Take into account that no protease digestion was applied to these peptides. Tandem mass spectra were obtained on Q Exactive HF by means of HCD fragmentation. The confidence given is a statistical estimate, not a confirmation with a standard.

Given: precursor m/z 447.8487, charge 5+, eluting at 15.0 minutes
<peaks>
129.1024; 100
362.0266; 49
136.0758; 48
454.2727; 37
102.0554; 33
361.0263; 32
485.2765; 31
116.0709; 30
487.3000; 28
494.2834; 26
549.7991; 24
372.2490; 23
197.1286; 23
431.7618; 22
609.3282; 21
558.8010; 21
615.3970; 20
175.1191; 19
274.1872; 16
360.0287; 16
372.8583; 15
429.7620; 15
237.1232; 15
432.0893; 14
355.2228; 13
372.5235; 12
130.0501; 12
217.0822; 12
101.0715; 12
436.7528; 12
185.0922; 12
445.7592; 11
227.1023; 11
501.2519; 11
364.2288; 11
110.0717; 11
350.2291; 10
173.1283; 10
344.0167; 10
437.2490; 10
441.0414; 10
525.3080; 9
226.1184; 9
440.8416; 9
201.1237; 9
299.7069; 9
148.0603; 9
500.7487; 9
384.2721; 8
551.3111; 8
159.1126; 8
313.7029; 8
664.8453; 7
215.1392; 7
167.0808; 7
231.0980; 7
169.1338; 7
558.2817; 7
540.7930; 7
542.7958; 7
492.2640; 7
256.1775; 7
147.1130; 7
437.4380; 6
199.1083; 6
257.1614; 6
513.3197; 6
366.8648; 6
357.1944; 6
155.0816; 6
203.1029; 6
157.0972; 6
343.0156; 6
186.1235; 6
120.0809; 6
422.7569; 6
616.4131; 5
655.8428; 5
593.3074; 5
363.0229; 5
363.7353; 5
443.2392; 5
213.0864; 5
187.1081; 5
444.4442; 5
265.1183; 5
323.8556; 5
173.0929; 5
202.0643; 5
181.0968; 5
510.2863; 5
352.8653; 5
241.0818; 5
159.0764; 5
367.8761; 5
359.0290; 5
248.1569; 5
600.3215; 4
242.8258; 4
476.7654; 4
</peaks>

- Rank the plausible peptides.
  RVKELTYQTEEDKKNVVR (prob. 0.99)

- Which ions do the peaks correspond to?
  101.07: imm. Q | 102.06: imm. E | 120.08: b2-NH3++ | 136.08: imm. Y | 175.12: y1 | 248.16: b4-H2O++ | 256.18: b2 | 257.16: b4++ | 274.19: y2 | 313.70: b5++ | 355.22: b6-H2O++ | 363.74: y6-NH3++ | 364.23: b6++ | 372.25: y6++ | 384.27: b3 | 429.76: y7++ | 436.75: b7-H2O++ | 437.25: b7-NH3++ | 444.44: precursor-NH3^5 | 445.76: b7++ | 485.28: y8-H2O++ | 487.30: y4 | 494.28: y8++ | 513.32: b4 | 549.80: y9-H2O++ | 551.31: b9-H2O++ | 558.80: y9++ | 600.32: y10-H2O++ | 609.33: y10++ | 615.40: y5 | 664.85: y11-NH3++

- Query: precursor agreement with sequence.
  theoretical_mz=447.8477; error=+2.3 ppm.

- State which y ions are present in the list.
  y1, y2, y4, y5, y6, y7, y8, y9 and y10.

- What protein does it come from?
  Fast skeletal muscle myosin heavy chain isoform 2 (G0YU49), residues 1849 to 1866; the same sequence is also encoded elsewhere (other genes: 3).